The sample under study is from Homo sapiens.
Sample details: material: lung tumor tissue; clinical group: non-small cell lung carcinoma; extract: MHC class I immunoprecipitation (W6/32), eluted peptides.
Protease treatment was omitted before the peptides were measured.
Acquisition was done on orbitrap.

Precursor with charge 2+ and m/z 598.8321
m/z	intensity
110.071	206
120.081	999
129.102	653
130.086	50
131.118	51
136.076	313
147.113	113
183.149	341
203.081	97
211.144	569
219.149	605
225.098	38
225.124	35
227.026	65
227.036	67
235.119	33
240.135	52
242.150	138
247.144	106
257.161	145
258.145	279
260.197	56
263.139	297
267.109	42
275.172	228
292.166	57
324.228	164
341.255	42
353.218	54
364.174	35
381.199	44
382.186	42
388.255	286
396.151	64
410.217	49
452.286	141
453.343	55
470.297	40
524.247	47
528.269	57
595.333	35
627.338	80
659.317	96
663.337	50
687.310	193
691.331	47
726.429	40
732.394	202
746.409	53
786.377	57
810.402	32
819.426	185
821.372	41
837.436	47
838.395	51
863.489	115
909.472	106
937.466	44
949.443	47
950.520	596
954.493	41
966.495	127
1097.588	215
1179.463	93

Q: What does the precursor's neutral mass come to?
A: M = (m/z − 1.00728) × 2 = 1195.650 Da.

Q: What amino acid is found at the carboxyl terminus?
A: Leucine or isoleucine, i.e. L/I.

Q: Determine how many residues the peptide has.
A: The peptide is 9 residues long.

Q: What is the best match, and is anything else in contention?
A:
* VFSHRFYKL (prob. 0.99)

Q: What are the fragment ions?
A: 110.071: H immonium, 120.081: F immonium, 136.076: Y immonium, 219.149: a2, 247.144: b2, 260.197: y2, 381.199: internal SHR, 528.269: internal FSHR, 595.333: internal RFYK, 627.338: b5, 726.429: y5, 863.489: y6, 909.472: a7, 937.466: b7, 950.520: y7, 1097.588: y8

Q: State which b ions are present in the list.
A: b2, b5 and b7.